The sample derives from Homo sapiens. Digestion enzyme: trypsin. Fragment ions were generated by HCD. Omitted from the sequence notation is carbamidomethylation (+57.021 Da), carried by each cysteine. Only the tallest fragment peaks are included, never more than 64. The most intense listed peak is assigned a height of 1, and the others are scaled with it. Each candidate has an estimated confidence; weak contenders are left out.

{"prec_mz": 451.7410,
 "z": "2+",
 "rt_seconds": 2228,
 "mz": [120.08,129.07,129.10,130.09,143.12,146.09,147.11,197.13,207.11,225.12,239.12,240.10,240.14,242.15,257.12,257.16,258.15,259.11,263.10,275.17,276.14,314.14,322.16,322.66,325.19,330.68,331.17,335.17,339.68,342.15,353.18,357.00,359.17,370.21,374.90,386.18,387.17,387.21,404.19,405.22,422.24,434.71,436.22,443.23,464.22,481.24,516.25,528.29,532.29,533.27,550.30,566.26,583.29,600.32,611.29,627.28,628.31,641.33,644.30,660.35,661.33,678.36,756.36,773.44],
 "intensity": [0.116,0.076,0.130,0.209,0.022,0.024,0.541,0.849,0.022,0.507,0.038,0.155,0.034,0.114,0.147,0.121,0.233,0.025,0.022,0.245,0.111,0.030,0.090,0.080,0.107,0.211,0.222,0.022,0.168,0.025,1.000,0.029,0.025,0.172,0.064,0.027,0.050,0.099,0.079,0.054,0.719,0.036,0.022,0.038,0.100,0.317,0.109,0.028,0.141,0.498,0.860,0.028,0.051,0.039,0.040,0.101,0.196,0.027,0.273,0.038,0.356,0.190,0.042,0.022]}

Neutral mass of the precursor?
Applying (m/z − 1.00728) × 2 yields 901.467 Da.

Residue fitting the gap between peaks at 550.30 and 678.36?
The gap is 128.06, which matches glutamine (Q), residue mass 128.06.

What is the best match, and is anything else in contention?
(pyro)-QLQQFQK
Estimated confidence: near certain

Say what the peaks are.
120.08 -> immonium F, 129.10 -> y1-H2O+, 130.09 -> y1-NH3+, 147.11 -> y1+, 197.13 -> a2+, 207.11 -> b2-H2O+, 225.12 -> b2+, 242.15 -> internal LQ, 257.12 -> internal QQ, 257.16 -> y2-H2O+, 258.15 -> y2-NH3+, 275.17 -> y2+, 276.14 -> internal QF, 325.19 -> a3+, 331.17 -> y5-NH3++, 335.17 -> b3-H2O+, 339.68 -> y5++, 353.18 -> b3+, 370.21 -> internal LQQ, 404.19 -> internal QQF, 405.22 -> y3-NH3+, 422.24 -> y3+, 443.23 -> precursor-NH3++, 464.22 -> b4-NH3+, 481.24 -> b4+, 532.29 -> y4-H2O+, 533.27 -> y4-NH3+, 550.30 -> y4+, 600.32 -> a5+, 611.29 -> b5-NH3+, 628.31 -> b5+, 661.33 -> y5-NH3+, 678.36 -> y5+

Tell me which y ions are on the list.
y1, y2, y3, y4 and y5.

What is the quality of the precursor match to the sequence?
m/z (calc) = 451.7402; error = +1.9 ppm.

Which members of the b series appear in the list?
b2, b3, b4 and b5.